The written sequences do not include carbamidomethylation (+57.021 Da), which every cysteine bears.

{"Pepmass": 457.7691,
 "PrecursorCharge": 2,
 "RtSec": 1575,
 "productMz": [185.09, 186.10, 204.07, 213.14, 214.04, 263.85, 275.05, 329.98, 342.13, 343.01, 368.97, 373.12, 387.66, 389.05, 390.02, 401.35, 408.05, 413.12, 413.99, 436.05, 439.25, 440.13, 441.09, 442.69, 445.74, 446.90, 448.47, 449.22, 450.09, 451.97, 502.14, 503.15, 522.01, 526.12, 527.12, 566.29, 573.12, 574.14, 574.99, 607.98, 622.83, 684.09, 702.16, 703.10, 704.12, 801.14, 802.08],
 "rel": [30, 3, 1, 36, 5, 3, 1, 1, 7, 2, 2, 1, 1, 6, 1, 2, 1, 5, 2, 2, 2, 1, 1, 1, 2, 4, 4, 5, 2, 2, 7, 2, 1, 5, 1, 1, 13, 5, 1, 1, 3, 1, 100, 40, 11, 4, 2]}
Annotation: 389.05: y4; 502.14: y5 +L; 573.12: y6 +A; 702.16: y7 +E; 801.14: y8 +V; 213.14: b2 +IV; 342.13: b3 +E; 413.12: b4 +A; 526.12: b5 +L; 185.09: a2; 390.02: y4 M+1; 413.99: b4 M+1; 503.15: y5 M+1; 527.12: b5 M+1; 574.14: y6 M+1; 703.10: y7 M+1; 802.08: y8 M+1
Leading candidate: IVEALNAGK
Match confidence: 99%
Other candidates: none in contention
Precursor mass error: +0.4 ppm
Explained intensity: 79%
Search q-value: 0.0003
Observed mass: 913.524 Da
Residues whose order the peaks leave open: N6-K9

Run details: Enzyme used for proteolysis: trypsin. The peptide ions were fragmented by CID. Fragment tolerance: 0.5 m/z.